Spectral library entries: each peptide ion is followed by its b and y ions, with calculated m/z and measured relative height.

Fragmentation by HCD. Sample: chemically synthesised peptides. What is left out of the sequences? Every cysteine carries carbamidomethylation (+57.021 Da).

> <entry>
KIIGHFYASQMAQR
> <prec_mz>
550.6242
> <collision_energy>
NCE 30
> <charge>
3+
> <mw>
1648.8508
175.119;51% = y1
242.186;13% = b2
253.131;3% = y4^2
275.179;21% = b5^2
303.178;18% = y2
348.713;28% = b6^2
355.270;4% = b3
360.677;3% = y6^2
374.215;52% = y3
412.292;4% = b4
430.245;27% = b7^2
465.763;30% = b8^2
505.255;92% = y4
509.279;18% = b9^2
549.351;59% = b5
573.309;13% = b10^2
619.790;27% = y10^2
633.314;42% = y5
638.829;4% = b11^2
648.301;30% = y11^2
674.348;3% = b12^2
696.419;14% = b6
704.843;65% = y12^2
720.346;92% = y6
761.385;63% = y13^2
791.383;100% = y7
859.482;10% = b7
930.520;10% = b8
954.446;56% = y8
1017.552;3% = b9
1101.515;27% = y9
1295.595;4% = y11
$$$$

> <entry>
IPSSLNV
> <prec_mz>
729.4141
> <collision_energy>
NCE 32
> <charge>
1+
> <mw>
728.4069
211.144;30% = b2
232.129;24% = y2
298.176;22% = b3
345.213;4% = y3
385.208;93% = b4
432.245;4% = y4
498.292;34% = b5
612.335;34% = b6
616.330;100% = y6
$$$$

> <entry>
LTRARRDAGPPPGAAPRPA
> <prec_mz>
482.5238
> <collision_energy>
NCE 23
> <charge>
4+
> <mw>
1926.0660
187.108;3% = y2
220.634;9% = y4^2
256.153;5% = y5^2
290.507;3% = b7^3
291.672;1% = y6^2
333.193;2% = b9^3
365.544;29% = b10^3
368.709;3% = y8^2
397.895;100% = b11^3
417.235;4% = y9^2
430.246;17% = b12^3
435.257;4% = b7^2
440.262;46% = y4
449.253;21% = b13^3
465.761;5% = y10^2
472.932;42% = b14^3
496.611;77% = b15^3
499.286;1% = b9^2
511.299;11% = y5
529.791;2% = y12^2
547.812;4% = b10^2
580.996;5% = b17^3
582.336;7% = y6
596.339;2% = b11^2
639.357;22% = y7
665.355;2% = y14^2
673.376;9% = b13^2
708.895;12% = b14^2
736.410;25% = y8
744.413;4% = b15^2
833.463;2% = y9
$$$$

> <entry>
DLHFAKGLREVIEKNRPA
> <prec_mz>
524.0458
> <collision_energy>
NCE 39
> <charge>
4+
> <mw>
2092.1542
187.108;40% = y2
229.118;7% = b2
257.138;25% = b7^3
293.177;10% = y5^2
343.209;12% = y3
346.866;7% = b9^3
357.698;7% = y6^2
366.177;57% = b3
414.240;12% = y7^2
457.252;100% = y4
461.269;8% = y12^3
503.967;12% = y13^3
513.246;10% = b4
519.796;38% = b9^2
527.646;20% = y14^3
576.669;42% = y15^3
584.317;25% = b10^2
585.347;63% = y5
622.355;44% = y16^3
633.851;32% = b11^2
690.393;7% = b12^2
691.399;56% = y12^2
714.389;50% = y6
755.447;37% = y13^2
790.965;39% = y14^2
827.473;40% = y7
864.499;29% = y15^2
$$$$